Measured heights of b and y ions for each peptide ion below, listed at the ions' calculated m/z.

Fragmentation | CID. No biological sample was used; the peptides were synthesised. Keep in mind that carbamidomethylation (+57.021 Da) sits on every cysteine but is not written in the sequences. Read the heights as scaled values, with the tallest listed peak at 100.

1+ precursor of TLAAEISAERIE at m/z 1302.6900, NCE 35
(417.246 11) [y3]
(486.256 2) [b5]
(546.288 2) [y4]
(599.340 2) [b6]
(617.325 4) [y5]
(686.372 3) [b7]
(704.357 5) [y6]
(757.409 3) [b8]
(817.441 51) [y7]
(886.452 3) [b9]
(946.484 4) [y8]
(1017.521 5) [y9]
(1042.553 100) [b10]
(1088.558 9) [y10]
(1155.637 41) [b11]
(1201.642 5) [y11]

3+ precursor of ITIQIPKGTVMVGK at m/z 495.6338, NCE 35
(147.113 1) [y1]
(152.105 1) [y3^2]
(204.134 1) [y2]
(215.139 14) [b2]
(267.159 1) [y5^2]
(303.203 1) [y3]
(328.223 2) [b3]
(346.194 1) [y7^2]
(410.241 2) [y8^2]
(434.243 2) [y4]
(456.282 2) [b4]
(458.768 9) [y9^2]
(476.795 6) [b9^2]
(515.310 9) [y10^2]
(526.329 1) [b10^2]
(533.312 1) [y5]
(569.366 2) [b5]
(579.339 13) [y11^2]
(635.881 100) [y12^2]
(641.384 1) [b12^2]
(666.419 1) [b6]
(669.894 1) [b13^2]
(686.405 95) [y13^2]
(691.381 33) [y7]
(794.513 1) [b7]
(819.476 1) [y8]
(851.535 1) [b8]
(916.528 2) [y9]
(952.583 1) [b9]
(1029.613 1) [y10]
(1051.651 1) [b10]
(1182.692 1) [b11]

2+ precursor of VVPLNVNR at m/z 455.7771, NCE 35
(175.119 1) [y1]
(199.144 7) [b2]
(289.162 1) [y2]
(296.197 1) [b3]
(308.182 1) [y5^2]
(356.709 100) [y6^2]
(388.230 1) [y3]
(406.243 1) [y7^2]
(409.281 1) [b4]
(502.273 1) [y4]
(523.324 1) [b5]
(615.357 1) [y5]
(622.392 1) [b6]
(712.410 25) [y6]
(736.435 1) [b7]

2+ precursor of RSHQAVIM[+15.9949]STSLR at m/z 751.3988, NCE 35
(244.140 11) [b2]
(288.203 14) [y2]
(340.185 7) [b6^2]
(375.235 15) [y3]
(381.199 16) [b3]
(461.755 15) [y8^2]
(470.245 10) [b8^2]
(476.283 49) [y4]
(497.273 2) [y9^2]
(509.258 38) [b4]
(513.761 13) [b9^2]
(561.303 19) [y10^2]
(563.315 49) [y5]
(564.285 20) [b10^2]
(580.295 100) [b5]
(607.801 21) [b11^2]
(664.343 34) [b12^2]
(673.348 17) [y12^2]
(679.363 74) [b6]
(792.448 66) [b7]
(823.434 14) [y7]
(922.503 12) [y8]
(939.483 24) [b8]
(993.540 22) [y9]
(1026.515 19) [b9]
(1121.598 20) [y10]
(1127.563 15) [b10]
(1214.595 6) [b11]
(1258.657 29) [y11]
(1327.679 77) [b12]
(1345.689 52) [y12]

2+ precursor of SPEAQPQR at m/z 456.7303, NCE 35
(175.119 17) [y1]
(185.092 17) [b2]
(264.648 4) [y4^2]
(300.167 7) [y5^2]
(303.178 8) [y2]
(314.135 15) [b3]
(385.172 10) [b4]
(400.230 100) [y3]
(413.214 57) [y7^2]
(513.230 41) [b5]
(528.289 63) [y4]
(599.326 30) [y5]
(610.283 12) [b6]
(728.369 17) [y6]
(738.342 16) [b7]

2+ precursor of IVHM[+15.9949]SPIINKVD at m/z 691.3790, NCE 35
(213.160 1) [b2]
(233.113 1) [y2]
(341.173 1) [b6^2]
(350.219 8) [b3]
(351.213 2) [y6^2]
(361.208 5) [y3]
(443.256 1) [y8^2]
(454.257 2) [b8^2]
(475.251 14) [y4]
(497.254 8) [b4]
(511.279 2) [b9^2]
(575.326 18) [b10^2]
(584.286 12) [b5]
(585.303 65) [y10^2]
(588.335 11) [y5]
(624.860 100) [b11^2]
(634.837 7) [y11^2]
(701.419 1) [y6]
(794.423 17) [b7]
(798.472 9) [y7]
(885.504 12) [y8]
(907.507 28) [b8]
(1021.550 15) [b9]
(1032.539 9) [y9]
(1149.645 3) [b10]
(1169.598 3) [y10]
(1248.713 1) [b11]
(1268.667 1) [y11]

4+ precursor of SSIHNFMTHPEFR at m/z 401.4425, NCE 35
(175.071 8) [b2]
(175.119 8) [y1]
(213.111 1) [b4^2]
(226.119 1) [y3^2]
(229.119 1) [y5^3]
(270.132 1) [b5^2]
(274.645 19) [y4^2]
(288.155 1) [b3]
(322.187 2) [y2]
(343.174 2) [y5^2]
(343.666 2) [b6^2]
(352.496 1) [b9^3]
(355.504 1) [y8^3]
(393.698 9) [y6^2]
(409.187 1) [b7^2]
(425.214 1) [b4]
(427.861 1) [b11^3]
(439.205 12) [y10^3]
(451.230 1) [y3]
(459.219 13) [y7^2]
(459.711 13) [b8^2]
(476.884 100) [b12^3]
(476.900 100) [y11^3]
(528.240 3) [b9^2]
(532.753 4) [y8^2]
(539.257 1) [b5]
(548.283 4) [y4]
(589.774 7) [y9^2]
(658.304 2) [y10^2]
(685.342 1) [y5]
(686.326 1) [b6]
(714.822 1) [b12^2]
(714.846 1) [y11^2]
(786.389 1) [y6]
(817.366 1) [b7]
(917.430 1) [y7]
(918.414 1) [b8]

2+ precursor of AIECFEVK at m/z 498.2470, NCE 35
(147.113 2) [y1]
(185.128 28) [b2]
(246.181 10) [y2]
(261.650 1) [y4^2]
(314.171 6) [b3]
(341.665 1) [y5^2]
(375.224 5) [y3]
(406.186 28) [y6^2]
(462.728 10) [y7^2]
(474.202 3) [b4]
(522.292 8) [y4]
(621.270 2) [b5]
(682.323 30) [y5]
(750.313 9) [b6]
(811.365 100) [y6]
(849.381 14) [b7]
(924.450 1) [y7]

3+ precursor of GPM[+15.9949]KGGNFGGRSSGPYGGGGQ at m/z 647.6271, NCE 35
(204.098 3) [y2]
(244.120 1) [b5^2]
(261.119 3) [y3]
(302.117 1) [b3]
(318.141 4) [y4]
(329.652 1) [b7^2]
(375.162 16) [y5]
(403.187 1) [b8^2]
(430.212 1) [b4]
(431.697 1) [b9^2]
(460.208 1) [b10^2]
(487.233 1) [b5]
(511.736 1) [y11^2]
(538.226 8) [y6]
(538.259 8) [b11^2]
(540.247 1) [y12^2]
(544.255 1) [b6]
(568.758 2) [y13^2]
(581.775 10) [b12^2]
(625.291 24) [b13^2]
(635.278 16) [y7]
(653.802 2) [b14^2]
(658.298 1) [b7]
(692.300 9) [y8]
(699.313 1) [y15^2]
(702.328 4) [b15^2]
(727.824 1) [y16^2]
(756.335 1) [y17^2]
(779.332 3) [y9]
(783.860 100) [b16^2]
(805.366 2) [b8]
(812.370 44) [b17^2]
(820.382 3) [y18^2]
(840.881 41) [b18^2]
(862.388 1) [b9]
(866.364 8) [y10]
(869.392 56) [b19^2]
(893.900 1) [y19^2]
(897.902 93) [b20^2]
(919.409 1) [b10]
(942.426 1) [y20^2]
(1022.465 1) [y11]
(1075.510 1) [b11]
(1079.486 1) [y12]
(1136.508 1) [y13]
(1249.574 1) [b13]
(1283.576 1) [y14]

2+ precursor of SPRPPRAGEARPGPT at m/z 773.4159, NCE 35
(217.118 1) [y2]
(274.140 1) [y3]
(341.193 19) [b3]
(371.193 14) [y4]
(410.233 1) [b8^2]
(428.220 8) [y9^2]
(438.246 1) [b4]
(474.754 8) [b9^2]
(510.273 4) [b10^2]
(527.294 3) [y5]
(535.299 1) [b5]
(588.323 65) [b11^2]
(598.331 100) [y6]
(603.323 27) [y12^2]
(636.850 5) [b12^2]
(665.360 16) [b13^2]
(681.373 54) [y13^2]
(691.400 13) [b6]
(713.887 19) [b14^2]
(727.373 19) [y7]
(729.900 20) [y14^2]
(762.437 1) [b7]
(784.395 4) [y8]
(819.458 32) [b8]
(855.432 18) [y9]
(948.501 57) [b9]
(1011.533 1) [y10]
(1019.538 3) [b10]
(1108.586 1) [y11]
(1175.639 1) [b11]
(1205.639 32) [y12]
(1426.766 1) [b14]

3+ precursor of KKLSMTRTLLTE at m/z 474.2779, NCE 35
(129.102 1) [b2^2]
(148.060 8) [y1]
(185.644 1) [b3^2]
(229.160 1) [b4^2]
(249.108 13) [y2]
(257.197 1) [b2]
(345.204 1) [b6^2]
(362.192 2) [y3]
(370.281 1) [b3]
(423.255 1) [b7^2]
(457.313 1) [b4]
(473.779 1) [b8^2]
(475.276 1) [y4]
(526.276 1) [y9^2]
(530.321 9) [b9^2]
(576.324 1) [y5]
(582.818 1) [y10^2]
(586.863 43) [b10^2]
(637.387 100) [b11^2]
(646.866 1) [y11^2]
(689.401 1) [b6]
(732.425 1) [y6]
(833.473 1) [y7]
(845.503 1) [b7]
(946.550 1) [b8]
(964.513 1) [y8]
(1051.545 1) [y9]
(1164.629 1) [y10]

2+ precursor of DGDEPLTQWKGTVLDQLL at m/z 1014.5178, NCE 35
(288.083 1) [b3]
(373.245 7) [y3]
(417.125 10) [b4]
(488.271 16) [y4]
(493.798 1) [y9^2]
(514.178 3) [b5]
(585.775 5) [b10^2]
(601.356 31) [y5]
(614.286 9) [b11^2]
(627.262 29) [b6]
(650.867 1) [y11^2]
(664.810 3) [b12^2]
(700.424 18) [y6]
(701.390 9) [y12^2]
(714.344 6) [b13^2]
(728.310 38) [b7]
(757.932 4) [y13^2]
(770.886 6) [b14^2]
(801.472 13) [y7]
(806.459 56) [y14^2]
(828.399 33) [b15^2]
(856.368 59) [b8]
(858.493 26) [y8]
(870.980 16) [y15^2]
(928.494 23) [y16^2]
(957.004 6) [y17^2]
(986.588 55) [y9]
(1042.448 59) [b9]
(1170.543 32) [b10]
(1172.667 100) [y10]
(1227.564 9) [b11]
(1300.726 29) [y11]
(1328.612 34) [b12]
(1401.774 45) [y12]
(1427.680 94) [b13]
(1514.858 3) [y13]
(1540.764 67) [b14]
(1611.911 15) [y14]
(1655.791 33) [b15]
(1740.953 1) [y15]
(1783.850 3) [b16]